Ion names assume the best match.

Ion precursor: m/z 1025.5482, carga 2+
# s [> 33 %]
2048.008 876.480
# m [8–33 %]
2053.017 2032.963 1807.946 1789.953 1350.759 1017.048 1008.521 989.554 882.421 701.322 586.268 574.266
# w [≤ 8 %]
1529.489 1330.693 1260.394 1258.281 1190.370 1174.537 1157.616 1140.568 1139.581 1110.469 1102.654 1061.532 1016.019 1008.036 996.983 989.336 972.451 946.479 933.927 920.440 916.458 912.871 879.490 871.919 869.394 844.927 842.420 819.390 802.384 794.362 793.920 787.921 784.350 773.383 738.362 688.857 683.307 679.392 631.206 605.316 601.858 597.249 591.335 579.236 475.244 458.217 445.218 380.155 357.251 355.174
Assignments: 357.251 (y3 +PLK), 876.480 (y8), 989.554 (y9 +I), 1102.654 (y10 +L), 1350.759 (y12 +TF), 1807.946 (y16), 458.217 (b4), 1061.532 (b9), 787.921 (y14-H2O^2+), 1789.953 (y16-H2O), 683.307 (b6-NH3), 784.350 (b7-NH3), 1017.048 (p-NH3^2+)
Proposed sequence: LESQQNTFLIPTSFSPLK
Certainty: good
Close rivals: none
Modified residues: none
Calculated monoisotopic mass: 2049.0783 Da
Matched intensity: 36%
Bonds covered: 7 of 17
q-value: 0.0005
Taxon: Mus musculus
Neutral mass: 2049.082 Da
Cleavage: one end was not made by the enzyme
Order not shown by the fragments: L1-E2, S3-Q4, Q5-N6, T7-F8, P11-S15, P16-K18

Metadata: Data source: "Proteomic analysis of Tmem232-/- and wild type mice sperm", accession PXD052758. Sample origin: Mus musculus. Conditions of this sample: material: sperm from caudal epididymis; time: 8 weeks old; multiplexed genotypes: Tmem232 knockout and wild type. Peptides were produced with trypsin as the protease. Measured on timsTOF Pro. Fragment peaks have been charge-reduced to 1+ wherever their charge could be determined.